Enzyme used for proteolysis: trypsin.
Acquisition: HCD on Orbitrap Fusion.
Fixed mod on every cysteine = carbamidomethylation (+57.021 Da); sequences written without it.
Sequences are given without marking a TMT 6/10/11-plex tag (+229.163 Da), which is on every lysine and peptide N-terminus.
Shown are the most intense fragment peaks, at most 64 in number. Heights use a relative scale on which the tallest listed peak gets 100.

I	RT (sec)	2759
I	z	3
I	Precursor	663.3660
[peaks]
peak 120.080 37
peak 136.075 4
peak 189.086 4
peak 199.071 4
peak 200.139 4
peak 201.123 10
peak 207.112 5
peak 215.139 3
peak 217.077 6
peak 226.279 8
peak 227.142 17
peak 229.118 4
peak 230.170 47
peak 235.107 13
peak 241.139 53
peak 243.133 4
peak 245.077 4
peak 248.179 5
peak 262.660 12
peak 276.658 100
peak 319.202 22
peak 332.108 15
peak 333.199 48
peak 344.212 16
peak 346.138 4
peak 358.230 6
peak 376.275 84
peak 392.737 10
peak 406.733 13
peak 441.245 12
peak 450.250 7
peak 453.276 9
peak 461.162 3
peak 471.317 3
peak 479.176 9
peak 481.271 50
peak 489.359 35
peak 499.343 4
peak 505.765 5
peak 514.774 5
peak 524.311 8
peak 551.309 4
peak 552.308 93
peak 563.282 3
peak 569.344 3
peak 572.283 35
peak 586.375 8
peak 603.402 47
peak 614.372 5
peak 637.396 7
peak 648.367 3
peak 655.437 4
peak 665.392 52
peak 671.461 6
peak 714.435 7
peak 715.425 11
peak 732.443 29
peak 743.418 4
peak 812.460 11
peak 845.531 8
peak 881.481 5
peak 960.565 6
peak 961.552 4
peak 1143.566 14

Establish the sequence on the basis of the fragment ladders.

The precursor ion at m/z 663.3660 carries charge 3+, so its neutral mass is 1987.076 Da.

y series (read from the C-terminus; start 19.018, water plus a proton):
y1 376.275: +357.257 = K(+229.16)
y2 489.359: +113.084 = L/I
y3 603.402: +114.043 = N
y4 732.443: +129.041 = E
y5 845.531: +113.088 = L/I
From the end of the y ladder to the whole peptide (MH+): 1142.55 = a stretch that the mass alone does not identify

Start at 1.007 (a proton) and follow the b series from the N-terminus:
b1 344.212: +343.205 = N with the terminal +229.16
b2 481.271: +137.059 = H
b3 552.308: +71.037 = A
b4 665.392: +113.084 = L/I
b5 812.460: +147.068 = F
b? 1143.566: +331.106 = a stretch that the mass alone does not identify

These singly charged ions give only part of the sequence: NHALF(331.106 Da)LENLK. L stands for leucine or isoleucine, which have the same mass.

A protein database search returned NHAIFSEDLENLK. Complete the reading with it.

SED accounts for the 331.106 gap (calc. 331.102).
Its calculated mass is 1987.078 Da, and the precursor gives 1987.076.

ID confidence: 99%
Peak annotations:
| m/z | ion |
|---|---|
| 376.275 | y1 +K |
| 489.359 | y2 +L |
| 603.402 | y3 +N |
| 732.443 | y4 +E |
| 845.531 | y5 +L |
| 344.212 | b1 +N |
| 481.271 | b2 +H |
| 241.139 | b2++ |
| 552.308 | b3 +A |
| 276.658 | b3++ |
| 665.392 | b4 +I |
| 333.199 | b4++ |
| 812.460 | b5 +F |
| 406.733 | b5++ |
| 450.250 | b6++ +S |
| 514.774 | b7++ +E |
| 1143.566 | b8 +D |
| 572.283 | b8++ |
| 586.375 | y3-NH3 |
| 714.435 | y4-H2O |
| 648.367 | b4-NH3 |
| 881.481 | b6-H2O |
| 441.245 | b6-H2O++ |
| 505.765 | b7-H2O++ |
| 563.282 | b8-H2O++ |
| 453.276 | a2 |
| 524.311 | a3 |
| 637.396 | a4 |
| 201.123 | int. DL-CO |
| 207.112 | int. FS-CO |
| 215.139 | int. LE-CO |
| 229.118 | int. DL |
| 235.107 | int. FS |
| 243.133 | int. LE |
| 245.077 | int. ED |
| 332.108 | int. SED |
| 479.176 | int. FSED |
| 120.080 | F immonium |
| 230.170 | whole tag |